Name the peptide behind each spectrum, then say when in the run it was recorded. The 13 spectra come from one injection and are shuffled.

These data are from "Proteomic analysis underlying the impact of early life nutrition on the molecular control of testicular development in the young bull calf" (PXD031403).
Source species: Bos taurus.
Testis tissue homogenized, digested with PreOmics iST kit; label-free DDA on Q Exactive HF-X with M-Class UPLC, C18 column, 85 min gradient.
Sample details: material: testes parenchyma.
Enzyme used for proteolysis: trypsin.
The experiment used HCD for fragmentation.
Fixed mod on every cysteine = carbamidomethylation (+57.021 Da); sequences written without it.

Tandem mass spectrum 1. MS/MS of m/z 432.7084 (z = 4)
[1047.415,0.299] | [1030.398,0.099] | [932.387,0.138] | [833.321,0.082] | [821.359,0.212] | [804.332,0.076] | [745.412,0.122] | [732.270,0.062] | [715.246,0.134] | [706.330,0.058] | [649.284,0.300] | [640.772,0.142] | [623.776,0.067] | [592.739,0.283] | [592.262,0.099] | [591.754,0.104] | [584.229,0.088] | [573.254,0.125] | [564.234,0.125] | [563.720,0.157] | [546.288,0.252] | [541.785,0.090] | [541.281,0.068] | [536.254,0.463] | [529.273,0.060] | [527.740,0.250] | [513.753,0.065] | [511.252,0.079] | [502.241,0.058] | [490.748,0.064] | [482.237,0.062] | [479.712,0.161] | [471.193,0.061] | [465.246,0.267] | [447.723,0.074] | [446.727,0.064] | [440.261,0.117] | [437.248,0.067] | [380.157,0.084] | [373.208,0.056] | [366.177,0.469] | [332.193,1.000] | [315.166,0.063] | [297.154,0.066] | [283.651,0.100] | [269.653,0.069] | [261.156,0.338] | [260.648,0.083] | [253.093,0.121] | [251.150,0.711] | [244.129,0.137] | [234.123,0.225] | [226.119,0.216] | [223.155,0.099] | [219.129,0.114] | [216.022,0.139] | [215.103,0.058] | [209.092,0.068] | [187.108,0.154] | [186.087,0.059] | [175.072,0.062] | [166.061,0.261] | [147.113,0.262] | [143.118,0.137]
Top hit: IHDVTGRDCQDVANK
How sure: very strong
Fragment matches: y1 = 147.113 | int(AN) = 186.087 | int(DV-CO) = 187.108 | int(DV) = 215.103 | a2 = 223.155 | y2-NH3 = 244.129 | b2 = 251.150 | int(HD) = 253.093 | y2 = 261.156 | b5 2+ = 283.651 | y3-NH3 = 315.166 | y3 = 332.193 | b3 = 366.177 | a4 = 437.248 | b8 2+ = 447.723 | b4 = 465.246 | b9 2+ = 527.740 | y5 = 546.288 | y10-NH3 2+ = 573.254 | y11-NH3 2+ = 623.776 | b11-NH3 2+ = 640.772 | b11 2+ = 649.284
Recorded at 19.2 min

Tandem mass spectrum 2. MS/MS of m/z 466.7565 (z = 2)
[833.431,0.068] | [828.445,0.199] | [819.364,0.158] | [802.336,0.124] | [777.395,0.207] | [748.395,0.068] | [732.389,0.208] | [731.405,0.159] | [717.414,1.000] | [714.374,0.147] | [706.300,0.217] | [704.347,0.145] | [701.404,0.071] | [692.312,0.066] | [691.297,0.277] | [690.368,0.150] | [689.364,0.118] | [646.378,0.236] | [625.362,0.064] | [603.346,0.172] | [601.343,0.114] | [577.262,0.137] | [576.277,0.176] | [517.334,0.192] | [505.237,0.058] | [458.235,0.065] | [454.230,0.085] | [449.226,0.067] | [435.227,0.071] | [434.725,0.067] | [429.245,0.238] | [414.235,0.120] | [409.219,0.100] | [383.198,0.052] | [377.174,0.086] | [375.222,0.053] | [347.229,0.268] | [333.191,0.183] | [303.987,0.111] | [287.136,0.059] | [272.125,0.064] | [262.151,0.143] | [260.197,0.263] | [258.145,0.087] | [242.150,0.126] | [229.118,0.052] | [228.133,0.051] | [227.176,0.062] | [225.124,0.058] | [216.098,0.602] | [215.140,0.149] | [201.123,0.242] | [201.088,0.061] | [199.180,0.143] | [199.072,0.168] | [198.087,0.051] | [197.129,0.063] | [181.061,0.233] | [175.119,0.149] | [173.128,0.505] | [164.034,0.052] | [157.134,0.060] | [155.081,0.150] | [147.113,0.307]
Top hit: SQAEAVSLK
How sure: very strong
Fragment matches: y1 = 147.113 | b2-H2O = 198.087 | b2-NH3 = 199.072 | y4-NH3 2+ = 215.140 | b2 = 216.098 | int(AVS) = 258.145 | y2 = 260.197 | int(AEA) = 272.125 | b3 = 287.136 | y3 = 347.229 | y8-H2O 2+ = 414.235 | y5 = 517.334 | y6 = 646.378 | y7 = 717.414 | y8-NH3 = 828.445
Recorded at 27.1 min

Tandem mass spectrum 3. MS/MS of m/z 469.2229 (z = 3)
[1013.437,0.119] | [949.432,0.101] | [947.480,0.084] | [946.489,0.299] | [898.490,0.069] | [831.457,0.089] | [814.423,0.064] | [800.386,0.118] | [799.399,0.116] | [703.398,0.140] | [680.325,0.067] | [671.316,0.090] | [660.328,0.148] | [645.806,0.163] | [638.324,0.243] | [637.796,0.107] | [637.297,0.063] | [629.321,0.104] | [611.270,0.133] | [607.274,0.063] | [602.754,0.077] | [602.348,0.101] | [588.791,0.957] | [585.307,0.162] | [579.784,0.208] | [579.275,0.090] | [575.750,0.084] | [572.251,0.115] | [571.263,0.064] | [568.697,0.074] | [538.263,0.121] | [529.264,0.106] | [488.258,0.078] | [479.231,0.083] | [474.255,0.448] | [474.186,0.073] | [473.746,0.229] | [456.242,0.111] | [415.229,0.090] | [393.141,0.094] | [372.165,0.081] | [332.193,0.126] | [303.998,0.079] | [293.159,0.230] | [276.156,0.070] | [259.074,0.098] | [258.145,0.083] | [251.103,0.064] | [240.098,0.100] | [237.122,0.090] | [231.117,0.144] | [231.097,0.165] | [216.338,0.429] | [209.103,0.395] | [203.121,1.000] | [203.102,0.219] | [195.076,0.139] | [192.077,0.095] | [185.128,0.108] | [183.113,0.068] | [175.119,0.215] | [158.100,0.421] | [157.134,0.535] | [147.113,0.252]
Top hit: AIAHYDQQM(ox)GQK
How sure: very strong
Fragment matches: y1 = 147.113 | a2 = 157.134 | b2 = 185.128 | y2-NH3 = 258.145 | y3 = 332.193 | y4-CH4SO = 415.229 | y4 = 479.231 | y9 2+ = 575.750 | y10-CH4SO 2+ = 579.275 | y10-NH3 2+ = 602.754 | y10 2+ = 611.270 | b6 = 671.316 | y8-CH4SO = 949.432 | y8 = 1013.437
Recorded at 18.0 min

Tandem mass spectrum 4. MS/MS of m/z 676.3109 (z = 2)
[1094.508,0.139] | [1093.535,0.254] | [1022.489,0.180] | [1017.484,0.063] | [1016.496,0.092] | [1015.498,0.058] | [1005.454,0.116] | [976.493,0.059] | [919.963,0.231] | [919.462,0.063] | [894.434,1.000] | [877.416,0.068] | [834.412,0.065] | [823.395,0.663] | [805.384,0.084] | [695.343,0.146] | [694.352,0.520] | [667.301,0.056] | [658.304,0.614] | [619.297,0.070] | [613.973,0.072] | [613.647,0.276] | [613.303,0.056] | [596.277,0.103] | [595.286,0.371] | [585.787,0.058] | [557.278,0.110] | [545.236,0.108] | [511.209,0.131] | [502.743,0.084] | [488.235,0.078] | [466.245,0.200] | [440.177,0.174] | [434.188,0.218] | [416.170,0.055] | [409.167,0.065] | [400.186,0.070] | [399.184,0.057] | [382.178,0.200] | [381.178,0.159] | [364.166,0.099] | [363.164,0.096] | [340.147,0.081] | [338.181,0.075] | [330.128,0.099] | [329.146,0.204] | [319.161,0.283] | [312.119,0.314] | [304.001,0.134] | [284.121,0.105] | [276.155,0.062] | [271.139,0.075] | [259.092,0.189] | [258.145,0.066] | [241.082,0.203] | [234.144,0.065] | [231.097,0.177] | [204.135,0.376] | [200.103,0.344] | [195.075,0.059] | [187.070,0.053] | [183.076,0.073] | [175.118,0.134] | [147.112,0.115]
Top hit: EEAQAEVEQYR
How sure: very strong
Fragment matches: y1 = 175.118 | int(AQ) = 200.103 | a2 = 231.097 | b2-H2O = 241.082 | b2 = 259.092 | int(AQA) = 271.139 | b3-H2O = 312.119 | int(EAQ) = 329.146 | b3 = 330.128 | y2 = 338.181 | int(EAQA) = 400.186 | b4-H2O = 440.177 | y3 = 466.245 | y8-H2O 2+ = 502.743 | b5-H2O = 511.209 | y4 = 595.286 | prec-H2O 2+ = 667.301 | y5 = 694.352 | y6-H2O = 805.384 | y6 = 823.395 | y7-NH3 = 877.416 | y7 = 894.434 | y8-NH3 = 1005.454 | y8 = 1022.489 | y9 = 1093.535
Recorded at 30.9 min

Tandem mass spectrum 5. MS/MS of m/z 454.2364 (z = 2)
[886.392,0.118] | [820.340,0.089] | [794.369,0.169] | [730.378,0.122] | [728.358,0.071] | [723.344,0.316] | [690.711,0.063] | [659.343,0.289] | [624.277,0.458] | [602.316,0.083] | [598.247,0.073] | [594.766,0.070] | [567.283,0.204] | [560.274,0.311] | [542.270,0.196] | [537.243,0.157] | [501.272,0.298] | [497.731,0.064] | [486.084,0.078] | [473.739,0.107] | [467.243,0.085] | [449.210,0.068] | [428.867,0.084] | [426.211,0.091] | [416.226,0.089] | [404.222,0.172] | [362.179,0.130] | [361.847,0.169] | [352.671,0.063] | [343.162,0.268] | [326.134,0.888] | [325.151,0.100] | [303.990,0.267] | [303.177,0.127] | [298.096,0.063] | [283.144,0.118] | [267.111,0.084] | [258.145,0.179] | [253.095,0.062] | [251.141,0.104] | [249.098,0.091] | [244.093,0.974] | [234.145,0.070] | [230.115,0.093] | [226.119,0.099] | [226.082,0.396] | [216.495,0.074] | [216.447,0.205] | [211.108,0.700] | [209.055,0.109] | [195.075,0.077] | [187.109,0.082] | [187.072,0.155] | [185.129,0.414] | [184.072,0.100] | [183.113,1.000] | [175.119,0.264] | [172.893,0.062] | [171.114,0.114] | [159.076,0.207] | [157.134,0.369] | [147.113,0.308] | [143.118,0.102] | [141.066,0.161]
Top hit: LAVSSM(ox)GAR
How sure: very strong
Fragment matches: a2 = 157.134 | y1 = 175.119 | b2 = 185.129 | y3 = 303.177 | y7 2+ = 362.179 | y5 = 537.243 | y6-CH4SO = 560.274 | y6 = 624.277 | y7-CH4SO = 659.343 | y7 = 723.344
Recorded at 21.3 min

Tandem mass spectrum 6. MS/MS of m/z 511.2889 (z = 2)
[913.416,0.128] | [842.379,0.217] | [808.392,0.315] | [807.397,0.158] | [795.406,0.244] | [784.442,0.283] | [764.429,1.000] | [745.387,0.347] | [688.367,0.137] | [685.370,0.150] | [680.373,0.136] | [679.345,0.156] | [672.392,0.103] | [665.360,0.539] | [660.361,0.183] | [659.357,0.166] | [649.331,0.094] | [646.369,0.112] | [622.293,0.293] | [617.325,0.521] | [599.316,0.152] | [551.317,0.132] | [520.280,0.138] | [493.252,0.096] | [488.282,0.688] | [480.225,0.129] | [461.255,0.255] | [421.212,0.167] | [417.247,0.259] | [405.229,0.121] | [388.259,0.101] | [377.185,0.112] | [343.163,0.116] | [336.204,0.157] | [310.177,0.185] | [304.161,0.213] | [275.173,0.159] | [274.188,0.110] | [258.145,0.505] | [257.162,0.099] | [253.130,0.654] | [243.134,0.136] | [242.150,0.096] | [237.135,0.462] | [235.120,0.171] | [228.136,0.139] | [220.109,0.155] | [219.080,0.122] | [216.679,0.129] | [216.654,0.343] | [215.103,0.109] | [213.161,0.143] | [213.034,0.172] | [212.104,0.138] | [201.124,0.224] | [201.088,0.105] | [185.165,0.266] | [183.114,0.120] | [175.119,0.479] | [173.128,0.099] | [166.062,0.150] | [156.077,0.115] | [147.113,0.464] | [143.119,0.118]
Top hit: SGIVNYLQK
How sure: very strong
Fragment matches: y1 = 147.113 | y2-H2O = 257.162 | b3 = 258.145 | y2 = 275.173 | int(VNY) = 377.185 | y3 = 388.259 | y4 = 551.317 | y5 = 665.360 | y6 = 764.429
Recorded at 54.1 min

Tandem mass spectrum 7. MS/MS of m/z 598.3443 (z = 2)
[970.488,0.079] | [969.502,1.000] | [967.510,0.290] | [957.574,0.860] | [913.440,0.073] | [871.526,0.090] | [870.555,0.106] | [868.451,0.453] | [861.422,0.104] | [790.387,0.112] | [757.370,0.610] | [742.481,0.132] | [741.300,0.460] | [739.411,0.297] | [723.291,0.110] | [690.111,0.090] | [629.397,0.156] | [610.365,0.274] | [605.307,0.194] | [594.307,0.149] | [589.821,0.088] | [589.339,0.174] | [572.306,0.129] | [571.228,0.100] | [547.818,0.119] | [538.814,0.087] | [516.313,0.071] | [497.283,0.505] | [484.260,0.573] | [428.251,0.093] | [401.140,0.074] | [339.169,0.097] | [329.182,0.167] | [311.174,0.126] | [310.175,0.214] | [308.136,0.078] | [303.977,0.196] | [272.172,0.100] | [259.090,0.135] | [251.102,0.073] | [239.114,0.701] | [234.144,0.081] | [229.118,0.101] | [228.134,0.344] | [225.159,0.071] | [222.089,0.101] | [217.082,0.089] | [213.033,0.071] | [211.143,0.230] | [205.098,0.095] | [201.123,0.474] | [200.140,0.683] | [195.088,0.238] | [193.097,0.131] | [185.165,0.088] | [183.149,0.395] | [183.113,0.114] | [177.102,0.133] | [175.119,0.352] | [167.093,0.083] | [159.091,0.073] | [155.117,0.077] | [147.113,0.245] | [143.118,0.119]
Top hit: THSQLIIIDR
How sure: very strong
Fragment matches: y1 = 175.119 | b2 = 239.114 | b3-H2O = 308.136 | y4 = 516.313 | y9-H2O 2+ = 538.814 | y9 2+ = 547.818 | prec-H2O 2+ = 589.339 | y5 = 629.397 | y6 = 742.481 | y8 = 957.574
Likely co-fragmented peptide: NLTEELPQPR (2+), giving b2 = 228.134 | y2 = 272.172 | b3 = 329.182 | y4 = 497.283 | y5 = 610.365 | y6 = 739.411 | y7 = 868.451 | y8 = 969.502
Recorded at 50.4 min

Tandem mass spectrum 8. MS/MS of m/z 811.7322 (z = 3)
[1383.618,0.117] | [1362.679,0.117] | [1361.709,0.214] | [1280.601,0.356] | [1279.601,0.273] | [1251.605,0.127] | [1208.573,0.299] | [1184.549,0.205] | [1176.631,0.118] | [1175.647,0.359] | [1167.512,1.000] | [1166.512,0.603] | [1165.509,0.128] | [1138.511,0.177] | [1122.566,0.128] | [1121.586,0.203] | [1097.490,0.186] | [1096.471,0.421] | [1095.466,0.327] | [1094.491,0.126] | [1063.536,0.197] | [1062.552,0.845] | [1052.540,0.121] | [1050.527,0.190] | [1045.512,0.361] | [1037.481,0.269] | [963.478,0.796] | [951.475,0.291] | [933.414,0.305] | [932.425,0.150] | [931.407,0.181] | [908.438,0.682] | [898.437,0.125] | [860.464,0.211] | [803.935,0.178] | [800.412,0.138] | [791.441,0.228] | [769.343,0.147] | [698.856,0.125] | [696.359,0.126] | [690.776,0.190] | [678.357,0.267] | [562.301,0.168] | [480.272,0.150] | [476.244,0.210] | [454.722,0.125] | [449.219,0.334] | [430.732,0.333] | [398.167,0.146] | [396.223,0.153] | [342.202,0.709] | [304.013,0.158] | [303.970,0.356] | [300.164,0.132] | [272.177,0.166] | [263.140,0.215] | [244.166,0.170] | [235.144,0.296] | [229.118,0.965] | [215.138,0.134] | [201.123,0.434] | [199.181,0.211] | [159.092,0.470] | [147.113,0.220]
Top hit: HVDVLNLCVAQFEPDSADYIK
How sure: very strong
Fragment matches: y1 = 147.113 | b7 2+ = 396.223 | y8 2+ = 454.722 | b8 2+ = 476.244 | b6 = 678.357 | y6 = 696.359 | b12 2+ = 698.856 | b7 = 791.441 | y8 = 908.438 | b8 = 951.475 | y9 = 1037.481 | b10 = 1121.586 | y10-NH3 = 1167.512 | y10 = 1184.549
Likely co-fragmented peptide: YVWLVYEQEGPLK (2+), giving b2 = 263.140 | b3 = 449.219 | b4 = 562.301 | y7 = 800.412 | y8 = 963.478 | y9 = 1062.552 | y11 = 1361.709
Recorded at 94.8 min

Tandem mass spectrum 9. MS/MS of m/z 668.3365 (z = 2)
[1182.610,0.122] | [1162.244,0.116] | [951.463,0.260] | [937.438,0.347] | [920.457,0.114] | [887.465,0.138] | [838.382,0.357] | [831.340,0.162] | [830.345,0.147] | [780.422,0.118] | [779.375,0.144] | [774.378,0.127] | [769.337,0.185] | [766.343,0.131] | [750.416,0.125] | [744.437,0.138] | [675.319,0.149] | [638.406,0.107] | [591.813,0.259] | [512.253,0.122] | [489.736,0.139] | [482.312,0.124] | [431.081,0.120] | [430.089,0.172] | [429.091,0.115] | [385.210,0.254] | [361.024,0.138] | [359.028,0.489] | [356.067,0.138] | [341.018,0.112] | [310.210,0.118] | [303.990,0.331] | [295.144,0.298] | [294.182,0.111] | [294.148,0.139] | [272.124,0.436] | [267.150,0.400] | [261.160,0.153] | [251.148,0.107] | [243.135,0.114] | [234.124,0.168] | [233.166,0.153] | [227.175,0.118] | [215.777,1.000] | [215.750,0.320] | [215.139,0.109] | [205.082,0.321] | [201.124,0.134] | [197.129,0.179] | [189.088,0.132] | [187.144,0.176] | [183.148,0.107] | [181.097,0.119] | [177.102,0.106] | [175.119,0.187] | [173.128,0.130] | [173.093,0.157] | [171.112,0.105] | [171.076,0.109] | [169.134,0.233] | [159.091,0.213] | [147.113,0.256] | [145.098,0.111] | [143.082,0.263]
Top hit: AAEILYYFAM(ox)K
How sure: very strong
Fragment matches: b2 = 143.082 | y1 = 147.113 | b3 = 272.124 | y2 = 294.148 | b4 = 385.210 | y4 = 512.253 | y5 = 675.319 | y6-CH4SO = 774.378 | y6 = 838.382 | y7-CH4SO = 887.465 | y7 = 951.463
Recorded at 88.3 min

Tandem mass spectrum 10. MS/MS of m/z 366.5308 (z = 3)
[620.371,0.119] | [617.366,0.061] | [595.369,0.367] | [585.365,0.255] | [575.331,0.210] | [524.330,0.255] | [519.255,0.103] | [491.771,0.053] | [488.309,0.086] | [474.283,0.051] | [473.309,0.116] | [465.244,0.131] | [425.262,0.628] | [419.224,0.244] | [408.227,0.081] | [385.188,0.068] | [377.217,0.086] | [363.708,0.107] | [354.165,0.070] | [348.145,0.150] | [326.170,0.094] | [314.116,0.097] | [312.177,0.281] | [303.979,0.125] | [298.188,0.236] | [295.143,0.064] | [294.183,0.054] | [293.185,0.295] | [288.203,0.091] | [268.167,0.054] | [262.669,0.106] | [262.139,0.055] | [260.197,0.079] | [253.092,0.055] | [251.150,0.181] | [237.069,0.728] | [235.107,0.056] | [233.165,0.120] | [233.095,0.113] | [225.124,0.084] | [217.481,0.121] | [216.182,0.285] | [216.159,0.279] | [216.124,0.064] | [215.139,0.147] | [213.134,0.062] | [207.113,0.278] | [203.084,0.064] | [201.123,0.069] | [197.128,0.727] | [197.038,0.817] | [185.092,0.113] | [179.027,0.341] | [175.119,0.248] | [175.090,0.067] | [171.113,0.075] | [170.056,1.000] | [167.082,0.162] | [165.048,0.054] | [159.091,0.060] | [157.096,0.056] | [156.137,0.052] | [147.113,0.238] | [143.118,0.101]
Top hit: ELEMAVLHR
How sure: very strong
Fragment matches: y1 = 175.119 | y3 2+ = 213.134 | a2 = 215.139 | b2-H2O = 225.124 | y4 2+ = 262.669 | y5 2+ = 298.188 | y2 = 312.177 | b3-H2O = 354.165 | y6 2+ = 363.708 | y7-H2O 2+ = 419.224 | y3 = 425.262 | y4 = 524.330 | y5 = 595.369
Recorded at 52.0 min

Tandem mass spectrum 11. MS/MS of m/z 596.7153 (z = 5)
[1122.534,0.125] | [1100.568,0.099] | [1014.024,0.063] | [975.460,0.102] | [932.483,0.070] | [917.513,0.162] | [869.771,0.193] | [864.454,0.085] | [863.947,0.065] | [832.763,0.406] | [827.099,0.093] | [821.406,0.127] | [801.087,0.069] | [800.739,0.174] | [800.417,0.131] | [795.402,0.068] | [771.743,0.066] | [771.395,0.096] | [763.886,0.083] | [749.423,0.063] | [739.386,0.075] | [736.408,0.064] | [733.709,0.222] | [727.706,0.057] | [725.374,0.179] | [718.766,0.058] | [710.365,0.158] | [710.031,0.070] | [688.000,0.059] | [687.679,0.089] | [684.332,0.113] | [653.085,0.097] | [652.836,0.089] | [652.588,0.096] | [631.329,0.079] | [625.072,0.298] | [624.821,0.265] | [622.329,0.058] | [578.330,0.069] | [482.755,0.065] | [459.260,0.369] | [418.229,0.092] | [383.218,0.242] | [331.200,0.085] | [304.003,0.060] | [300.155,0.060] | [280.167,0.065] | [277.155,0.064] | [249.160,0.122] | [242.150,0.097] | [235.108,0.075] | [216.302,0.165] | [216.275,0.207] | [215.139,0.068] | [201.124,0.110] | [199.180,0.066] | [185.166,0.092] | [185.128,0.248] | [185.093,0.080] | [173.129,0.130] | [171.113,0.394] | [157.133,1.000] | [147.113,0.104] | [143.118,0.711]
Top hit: AIGIEPSLATYHHIIQLFYQHESPSK
How sure: very strong
Fragment matches: y1 = 147.113 | a2 = 157.133 | b2 = 185.128 | b3 = 242.150 | int(GIE) = 300.155 | y3 = 331.200 | y4 = 418.229 | y6 = 684.332 | y17 3+ = 710.031 | y17 3+ M+1 = 710.365 | y18 3+ = 733.709 | y19 3+ = 771.395 | y20 3+ = 800.417 | y21 3+ = 832.763 | y14 2+ = 863.947 | b16-NH3 2+ = 864.454 | y15 2+ = 932.483 | y8 = 975.460 | y16 2+ = 1014.024 | y9 = 1122.534
Recorded at 98.3 min

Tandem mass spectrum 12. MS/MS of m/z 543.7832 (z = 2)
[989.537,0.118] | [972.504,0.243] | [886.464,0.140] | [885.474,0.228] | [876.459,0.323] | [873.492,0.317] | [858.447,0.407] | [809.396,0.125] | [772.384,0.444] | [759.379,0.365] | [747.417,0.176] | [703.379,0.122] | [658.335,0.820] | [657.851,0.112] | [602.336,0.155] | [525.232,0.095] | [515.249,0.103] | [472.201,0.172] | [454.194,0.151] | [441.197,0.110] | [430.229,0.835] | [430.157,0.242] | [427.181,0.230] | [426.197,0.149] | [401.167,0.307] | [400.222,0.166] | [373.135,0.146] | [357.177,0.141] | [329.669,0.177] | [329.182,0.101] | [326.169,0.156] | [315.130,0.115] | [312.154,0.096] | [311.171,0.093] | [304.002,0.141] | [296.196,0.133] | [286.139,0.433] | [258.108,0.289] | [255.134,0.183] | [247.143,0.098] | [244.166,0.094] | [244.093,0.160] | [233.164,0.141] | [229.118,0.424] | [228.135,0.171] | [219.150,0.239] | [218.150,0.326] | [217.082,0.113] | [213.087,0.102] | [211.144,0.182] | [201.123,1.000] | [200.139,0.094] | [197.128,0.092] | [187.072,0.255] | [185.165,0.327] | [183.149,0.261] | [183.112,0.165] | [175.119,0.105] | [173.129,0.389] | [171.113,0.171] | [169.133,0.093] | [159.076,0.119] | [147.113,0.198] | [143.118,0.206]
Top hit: DIVTPEAWR
How sure: very strong
Fragment matches: y1 = 175.119 | a2 = 201.123 | b2 = 229.118 | y5 2+ = 329.669 | y5 = 658.335 | y6 = 759.379 | y7 = 858.447
Likely co-fragmented peptide: LSLNIDPDAK (2+), giving y1 = 147.113 | y2 = 218.150 | y4 = 430.229 | y7 = 772.384 | y8 = 885.474 | y9 = 972.504
Recorded at 62.2 min

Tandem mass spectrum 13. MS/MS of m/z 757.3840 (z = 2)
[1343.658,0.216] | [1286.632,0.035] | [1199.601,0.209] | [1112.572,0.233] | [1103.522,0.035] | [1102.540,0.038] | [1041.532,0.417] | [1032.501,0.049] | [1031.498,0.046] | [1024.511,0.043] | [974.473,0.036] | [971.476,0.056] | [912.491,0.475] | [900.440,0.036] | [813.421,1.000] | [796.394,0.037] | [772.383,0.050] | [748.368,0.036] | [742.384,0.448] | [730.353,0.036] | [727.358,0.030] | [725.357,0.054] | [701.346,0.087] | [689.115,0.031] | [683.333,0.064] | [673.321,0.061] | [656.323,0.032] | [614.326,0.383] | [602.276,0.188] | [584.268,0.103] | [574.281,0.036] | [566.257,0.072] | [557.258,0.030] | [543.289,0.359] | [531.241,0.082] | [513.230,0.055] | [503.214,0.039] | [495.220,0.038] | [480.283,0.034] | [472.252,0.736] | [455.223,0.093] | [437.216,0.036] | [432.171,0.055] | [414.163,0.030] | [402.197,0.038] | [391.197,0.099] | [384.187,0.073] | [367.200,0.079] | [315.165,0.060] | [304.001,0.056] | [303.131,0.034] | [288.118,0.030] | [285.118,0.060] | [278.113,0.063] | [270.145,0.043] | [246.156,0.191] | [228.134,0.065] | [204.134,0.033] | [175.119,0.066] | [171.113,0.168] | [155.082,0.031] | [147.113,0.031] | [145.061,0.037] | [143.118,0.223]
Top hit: AVGSSAEVAQAAPEAR
How sure: very strong
Fragment matches: a2 = 143.118 | int(GS) = 145.061 | b2 = 171.113 | y1 = 175.119 | b3 = 228.134 | y2 = 246.156 | int(SAE) = 288.118 | int(GSSA) = 303.131 | b4 = 315.165 | b5-H2O = 384.187 | b5 = 402.197 | b6-H2O = 455.223 | y4 = 472.252 | y5 = 543.289 | a7 = 574.281 | b7-H2O = 584.268 | b7 = 602.276 | y6 = 614.326 | b8-H2O = 683.333 | b8 = 701.346 | y7-NH3 = 725.357 | y7 = 742.384 | b9 = 772.383 | y8-NH3 = 796.394 | y8 = 813.421 | b10 = 900.440 | y9 = 912.491 | b11 = 971.476 | b12-H2O = 1024.511 | y10 = 1041.532 | y11 = 1112.572 | y12 = 1199.601 | y13 = 1286.632 | y14 = 1343.658
Recorded at 31.5 min